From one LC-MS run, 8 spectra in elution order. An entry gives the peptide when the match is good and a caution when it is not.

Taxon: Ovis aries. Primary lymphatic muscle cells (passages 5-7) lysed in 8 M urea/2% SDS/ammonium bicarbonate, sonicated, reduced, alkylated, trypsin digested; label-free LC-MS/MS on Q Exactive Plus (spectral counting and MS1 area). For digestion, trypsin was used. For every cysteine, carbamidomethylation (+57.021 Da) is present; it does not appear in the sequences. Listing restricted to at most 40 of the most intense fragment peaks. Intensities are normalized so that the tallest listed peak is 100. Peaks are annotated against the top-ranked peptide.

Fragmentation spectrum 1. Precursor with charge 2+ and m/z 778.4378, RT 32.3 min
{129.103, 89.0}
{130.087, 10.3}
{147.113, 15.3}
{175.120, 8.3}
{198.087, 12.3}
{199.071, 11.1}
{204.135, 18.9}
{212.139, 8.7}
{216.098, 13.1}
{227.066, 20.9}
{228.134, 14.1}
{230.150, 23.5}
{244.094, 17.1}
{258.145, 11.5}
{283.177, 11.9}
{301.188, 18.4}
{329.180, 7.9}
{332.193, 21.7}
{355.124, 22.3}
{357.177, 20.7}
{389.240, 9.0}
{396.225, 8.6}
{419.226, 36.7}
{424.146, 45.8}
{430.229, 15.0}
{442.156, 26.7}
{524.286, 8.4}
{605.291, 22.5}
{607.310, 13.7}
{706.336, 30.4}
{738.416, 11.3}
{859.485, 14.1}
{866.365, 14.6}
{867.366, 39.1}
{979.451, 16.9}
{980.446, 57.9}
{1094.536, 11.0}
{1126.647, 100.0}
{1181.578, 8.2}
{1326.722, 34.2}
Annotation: 147.113 y_1; 389.240 y_3; 859.485 y_7; 1126.647 y_10; 1326.722 y_12; 230.150 b_2; 301.188 b_3; 430.229 b_4; 129.103 y_1-H2O; 130.087 y_1-NH3; 258.145 y_2-H2O; 212.139 b_2-H2O; 283.177 b_3-H2O; 329.180 int(KAE); 396.225 int(PAVQ); 524.286 int(PAVQQ)
Leading candidate: TKAEPAVQQTLLEK - very likely, 90%
Theoretical neutral mass: 1554.8617 Da

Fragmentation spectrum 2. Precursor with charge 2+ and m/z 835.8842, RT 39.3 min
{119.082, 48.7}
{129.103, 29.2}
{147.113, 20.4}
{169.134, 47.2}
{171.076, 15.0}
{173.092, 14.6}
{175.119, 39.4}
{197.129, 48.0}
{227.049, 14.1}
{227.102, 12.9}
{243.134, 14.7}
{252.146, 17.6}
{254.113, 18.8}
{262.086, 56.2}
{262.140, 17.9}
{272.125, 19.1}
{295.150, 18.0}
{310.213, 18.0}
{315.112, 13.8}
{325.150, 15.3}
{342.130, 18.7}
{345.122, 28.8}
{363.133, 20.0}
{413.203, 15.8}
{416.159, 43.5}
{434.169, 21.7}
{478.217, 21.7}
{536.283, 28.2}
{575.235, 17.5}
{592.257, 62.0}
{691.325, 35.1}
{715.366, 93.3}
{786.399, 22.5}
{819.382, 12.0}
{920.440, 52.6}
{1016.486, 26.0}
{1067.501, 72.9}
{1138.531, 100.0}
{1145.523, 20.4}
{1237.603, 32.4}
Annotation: 147.113 y_1; 262.140 y_2; 478.217 y_4; 592.257 y_5; 691.325 y_6; 819.382 y_7; 920.440 y_8; 1067.501 y_9; 1138.531 y_10; 1237.603 y_11; 262.086 b_2; 363.133 b_3; 434.169 b_4; 129.103 y_1-H2O; 575.235 y_5-NH3; 345.122 b_3-H2O; 416.159 b_4-H2O; 173.092 int(TA)
Leading candidate: TCTAVAFTQVNSEDK - near certain, 99%
Theoretical neutral mass: 1669.7618 Da
Likely also present: SEPVLEETAPEDVQK (2+, m/z 835.91): 413.203 b_4; 715.366 y_6; 786.399 y_7; 1016.486 y_9

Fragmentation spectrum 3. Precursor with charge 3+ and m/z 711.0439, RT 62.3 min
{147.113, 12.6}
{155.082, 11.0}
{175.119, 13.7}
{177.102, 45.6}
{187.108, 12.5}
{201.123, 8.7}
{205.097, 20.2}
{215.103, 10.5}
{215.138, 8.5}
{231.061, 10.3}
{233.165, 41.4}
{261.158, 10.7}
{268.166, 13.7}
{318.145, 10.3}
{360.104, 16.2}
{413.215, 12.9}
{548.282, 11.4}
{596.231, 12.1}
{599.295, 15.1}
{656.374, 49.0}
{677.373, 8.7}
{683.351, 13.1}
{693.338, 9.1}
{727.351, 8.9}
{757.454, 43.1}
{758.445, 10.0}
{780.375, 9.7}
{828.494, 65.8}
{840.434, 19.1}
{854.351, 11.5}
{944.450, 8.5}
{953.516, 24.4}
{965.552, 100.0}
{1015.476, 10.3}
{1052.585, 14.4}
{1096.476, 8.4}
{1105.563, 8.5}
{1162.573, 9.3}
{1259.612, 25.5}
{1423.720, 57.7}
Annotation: 147.113 y_1; 656.374 y_7; 261.158 b_2; 677.373 b_6; 233.165 a_2
Leading candidate: FLPGYVGGVQEGAVTPAGAVNK - toss-up, 60%

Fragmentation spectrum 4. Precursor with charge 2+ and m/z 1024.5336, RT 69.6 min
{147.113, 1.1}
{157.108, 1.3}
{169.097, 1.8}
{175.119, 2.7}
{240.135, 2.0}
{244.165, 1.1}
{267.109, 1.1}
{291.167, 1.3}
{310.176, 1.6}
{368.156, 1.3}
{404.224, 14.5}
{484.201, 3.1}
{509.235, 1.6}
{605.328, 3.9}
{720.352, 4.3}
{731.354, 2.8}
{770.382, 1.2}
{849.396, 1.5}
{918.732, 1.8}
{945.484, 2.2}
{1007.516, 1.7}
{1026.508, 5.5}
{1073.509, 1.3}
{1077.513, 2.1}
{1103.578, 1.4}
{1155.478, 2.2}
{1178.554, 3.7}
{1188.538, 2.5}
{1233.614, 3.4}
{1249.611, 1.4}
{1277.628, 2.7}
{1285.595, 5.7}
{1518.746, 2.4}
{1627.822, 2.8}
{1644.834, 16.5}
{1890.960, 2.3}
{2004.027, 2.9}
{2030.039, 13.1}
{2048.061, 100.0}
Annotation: 175.119 y_1; 404.224 y_4; 1103.578 y_10; 945.484 b_8; 1644.834 b_14; 157.108 y_1-H2O; 1627.822 b_14-NH3; 2048.061 precursor
Leading candidate: RPTELFSNPQFIVDGATR - toss-up, 60%

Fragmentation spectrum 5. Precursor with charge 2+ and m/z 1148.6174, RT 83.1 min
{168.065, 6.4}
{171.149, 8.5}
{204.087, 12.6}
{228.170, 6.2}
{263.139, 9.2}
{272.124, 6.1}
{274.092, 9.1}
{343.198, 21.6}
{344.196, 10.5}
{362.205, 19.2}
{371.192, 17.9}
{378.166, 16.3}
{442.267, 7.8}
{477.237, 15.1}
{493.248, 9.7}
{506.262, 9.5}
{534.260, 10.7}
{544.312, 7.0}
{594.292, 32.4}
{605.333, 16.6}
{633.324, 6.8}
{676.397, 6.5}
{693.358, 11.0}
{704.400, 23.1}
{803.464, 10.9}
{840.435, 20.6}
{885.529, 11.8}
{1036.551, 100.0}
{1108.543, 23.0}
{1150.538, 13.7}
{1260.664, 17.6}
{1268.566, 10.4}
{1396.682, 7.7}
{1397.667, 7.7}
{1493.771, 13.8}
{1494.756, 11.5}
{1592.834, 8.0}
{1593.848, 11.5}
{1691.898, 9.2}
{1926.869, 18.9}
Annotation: 362.205 y_3; 493.248 y_4; 594.292 y_5; 693.358 y_6; 840.435 y_7; 1036.551 y_9; 1493.771 y_13; 1592.834 y_14; 1691.898 y_15; 228.170 b_2; 343.198 b_3; 442.267 b_4; 605.333 b_5; 704.400 b_6; 803.464 b_7; 1260.664 b_11; 344.196 y_3-H2O; 263.139 int(VY); 378.166 int(DVY); 477.237 int(DVYV); 506.262 int(KDVY); 544.312 int(PVFVT); 1593.848 y_14 M+1
Leading candidate: VKDVYVVTDQIPVFVTMSQK - near certain, 99%
Theoretical neutral mass: 2295.2185 Da

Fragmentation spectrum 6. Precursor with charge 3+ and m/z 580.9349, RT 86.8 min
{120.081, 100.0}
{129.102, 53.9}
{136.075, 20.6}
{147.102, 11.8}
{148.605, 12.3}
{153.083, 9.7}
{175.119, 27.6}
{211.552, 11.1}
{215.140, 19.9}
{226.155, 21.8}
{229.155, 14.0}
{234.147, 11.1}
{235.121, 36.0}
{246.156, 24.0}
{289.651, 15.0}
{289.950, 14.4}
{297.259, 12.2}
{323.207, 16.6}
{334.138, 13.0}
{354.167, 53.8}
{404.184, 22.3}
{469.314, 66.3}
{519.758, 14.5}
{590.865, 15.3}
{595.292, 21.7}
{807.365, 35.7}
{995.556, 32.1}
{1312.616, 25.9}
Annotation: 175.119 y_1; 246.156 y_2; 595.292 y_5; 807.365 y_7; 404.184 y_7++; 334.138 b_3; 120.081 imm F
Leading candidate: DAFAADMVLPDSFDAR - very likely, 90%
Theoretical neutral mass: 1739.7825 Da

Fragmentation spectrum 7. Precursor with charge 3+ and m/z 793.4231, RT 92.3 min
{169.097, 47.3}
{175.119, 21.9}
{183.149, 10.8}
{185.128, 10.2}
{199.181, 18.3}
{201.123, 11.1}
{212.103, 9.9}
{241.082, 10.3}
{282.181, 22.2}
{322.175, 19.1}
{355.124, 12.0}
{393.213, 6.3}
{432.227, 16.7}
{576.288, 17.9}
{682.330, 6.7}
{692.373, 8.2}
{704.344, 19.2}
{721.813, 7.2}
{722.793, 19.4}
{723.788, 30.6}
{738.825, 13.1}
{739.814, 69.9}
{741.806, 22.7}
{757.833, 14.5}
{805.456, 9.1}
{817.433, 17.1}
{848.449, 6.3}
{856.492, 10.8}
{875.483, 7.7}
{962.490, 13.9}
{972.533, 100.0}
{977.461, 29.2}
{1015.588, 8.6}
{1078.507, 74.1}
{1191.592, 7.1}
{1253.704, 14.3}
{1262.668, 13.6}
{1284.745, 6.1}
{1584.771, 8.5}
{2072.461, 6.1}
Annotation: 175.119 y_1; 576.288 y_4; 704.344 y_5; 817.433 y_6; 977.461 y_7; 1078.507 y_8; 1191.592 y_9; 282.181 int(IPA)
Leading candidate: M[Oxidation]NFLKKQIPAITCIQSQWR - very likely, 90%
Theoretical neutral mass: 2377.2399 Da

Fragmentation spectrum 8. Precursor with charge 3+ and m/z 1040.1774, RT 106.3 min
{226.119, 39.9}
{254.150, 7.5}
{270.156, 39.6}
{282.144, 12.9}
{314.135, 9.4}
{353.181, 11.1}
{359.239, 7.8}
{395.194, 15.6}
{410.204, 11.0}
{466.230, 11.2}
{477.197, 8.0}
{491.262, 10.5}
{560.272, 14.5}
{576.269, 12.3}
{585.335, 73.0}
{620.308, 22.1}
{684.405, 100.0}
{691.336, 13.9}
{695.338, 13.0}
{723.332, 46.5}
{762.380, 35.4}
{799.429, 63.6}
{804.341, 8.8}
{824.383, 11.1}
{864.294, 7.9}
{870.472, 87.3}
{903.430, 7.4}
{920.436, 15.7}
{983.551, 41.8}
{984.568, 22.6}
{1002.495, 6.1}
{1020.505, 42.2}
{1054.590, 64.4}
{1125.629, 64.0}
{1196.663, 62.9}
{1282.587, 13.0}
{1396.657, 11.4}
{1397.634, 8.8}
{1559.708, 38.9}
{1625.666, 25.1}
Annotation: 359.239 y_3; 585.335 y_5; 684.405 y_6; 799.429 y_7; 870.472 y_8; 983.551 y_9; 1054.590 y_10; 1125.629 y_11; 1196.663 y_12; 1002.495 y_31+++; 282.144 b_3; 353.181 b_4; 410.204 b_5; 254.150 a_3; 226.119 int(PAG); 395.194 int(PPAE); 466.230 int(PPAEA); 491.262 int(PAGPPA)
Leading candidate: [Acetyl]-AAPAGPPAEAAGTECSEEALAAALADVPELAR - very likely, 90%
Theoretical neutral mass: 3117.4925 Da